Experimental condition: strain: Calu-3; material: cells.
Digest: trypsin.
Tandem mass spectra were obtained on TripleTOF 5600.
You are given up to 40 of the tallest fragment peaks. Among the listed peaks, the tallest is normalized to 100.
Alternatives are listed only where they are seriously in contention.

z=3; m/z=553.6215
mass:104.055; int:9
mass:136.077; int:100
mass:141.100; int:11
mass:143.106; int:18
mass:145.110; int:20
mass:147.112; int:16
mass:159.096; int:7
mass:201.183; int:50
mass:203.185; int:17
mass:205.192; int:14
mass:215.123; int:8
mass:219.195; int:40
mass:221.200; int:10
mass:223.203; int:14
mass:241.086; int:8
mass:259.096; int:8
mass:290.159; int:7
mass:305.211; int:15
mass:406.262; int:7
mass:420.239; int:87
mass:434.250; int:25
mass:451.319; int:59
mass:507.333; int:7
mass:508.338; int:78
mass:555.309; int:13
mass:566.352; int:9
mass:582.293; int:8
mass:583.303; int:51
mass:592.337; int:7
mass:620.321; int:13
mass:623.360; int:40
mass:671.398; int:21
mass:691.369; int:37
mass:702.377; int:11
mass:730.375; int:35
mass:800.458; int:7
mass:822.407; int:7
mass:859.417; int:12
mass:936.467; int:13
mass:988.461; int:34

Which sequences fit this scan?
(+304.21)-DYFEEYGK(+304.21)
Reliability: secure, 99%

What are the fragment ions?
136.077 → Imm-Y
420.239 → b1
508.338 → y2
451.319 → y1
583.303 → b2
730.375 → b3
988.461 → b5
671.398 → y3
305.211 → tag ion
620.321 → y7(2+)
555.309 → a2
859.417 → b4
702.377 → a3
800.458 → y4

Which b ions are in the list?
b1, b2, b3, b4 and b5.

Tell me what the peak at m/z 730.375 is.
The ion b3 gives the peak at m/z 730.375; it corresponds to the first 3 residues (DYF), charge 1+.

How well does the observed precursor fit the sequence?
Error -1.3 ppm vs. calculated m/z 553.6222.